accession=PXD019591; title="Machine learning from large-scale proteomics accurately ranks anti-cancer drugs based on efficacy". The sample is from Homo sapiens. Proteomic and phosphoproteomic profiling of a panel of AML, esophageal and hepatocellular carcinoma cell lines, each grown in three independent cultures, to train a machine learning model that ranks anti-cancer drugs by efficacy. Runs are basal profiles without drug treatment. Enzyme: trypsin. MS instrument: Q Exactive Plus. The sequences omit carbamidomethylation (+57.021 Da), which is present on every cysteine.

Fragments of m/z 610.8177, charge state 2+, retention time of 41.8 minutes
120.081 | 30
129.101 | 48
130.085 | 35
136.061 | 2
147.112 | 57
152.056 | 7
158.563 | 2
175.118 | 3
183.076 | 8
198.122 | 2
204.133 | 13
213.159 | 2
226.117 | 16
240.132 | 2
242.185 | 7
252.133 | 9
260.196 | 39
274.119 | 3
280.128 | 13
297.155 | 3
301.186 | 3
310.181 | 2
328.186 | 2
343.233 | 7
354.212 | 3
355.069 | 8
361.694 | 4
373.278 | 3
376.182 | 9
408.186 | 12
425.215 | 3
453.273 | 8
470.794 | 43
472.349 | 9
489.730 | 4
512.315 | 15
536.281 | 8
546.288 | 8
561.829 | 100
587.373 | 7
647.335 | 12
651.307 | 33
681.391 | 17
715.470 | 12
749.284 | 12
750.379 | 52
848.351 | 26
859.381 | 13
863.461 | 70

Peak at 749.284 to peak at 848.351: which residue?
The step is 99.067; valine (V) has residue mass 99.068 and matches it.

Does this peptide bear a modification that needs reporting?
Yes, namely acetylation on the N-terminus and phosphorylation on T2.

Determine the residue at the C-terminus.
Lysine (K).

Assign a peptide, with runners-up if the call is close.
[Acetyl]-GT[Phospho]PQKDVIIK [firm, 99%]

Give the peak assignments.
147.112 (y1 +K), 260.196 (y2 +I), 373.278 (y3 +I), 472.349 (y4 +V), 587.373 (y5 +D), 715.470 (y6 +K), 470.794 (y8^2+ +PQ), 749.284 (b6), 848.351 (b7 +V), 129.101 (y1-18), 130.085 (y1-17), 242.185 (y2-18), 512.315 (y9-98^2+), 183.076 (b2-98), 280.128 (b3-98), 408.186 (b4-98), 536.281 (b5-98), 651.307 (b6-98), 750.379 (b7-98), 863.461 (b8-98), 561.829 (p-98^2+), 198.122 (internal-PQ-28), 213.159 (internal-VI), 226.117 (internal-PQ), 328.186 (internal-DVI), 354.212 (internal-PQK), 681.391 (internal-PQKDVI)

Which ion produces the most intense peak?
The ion observed at m/z 561.829 is p-98^2+. It represents the whole peptide after loss of phosphoric acid.

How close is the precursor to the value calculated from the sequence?
A theoretical m/z of 610.8180 puts the error at -0.4 ppm.

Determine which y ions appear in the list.
y1, y2, y3, y4, y5, y6 and y8.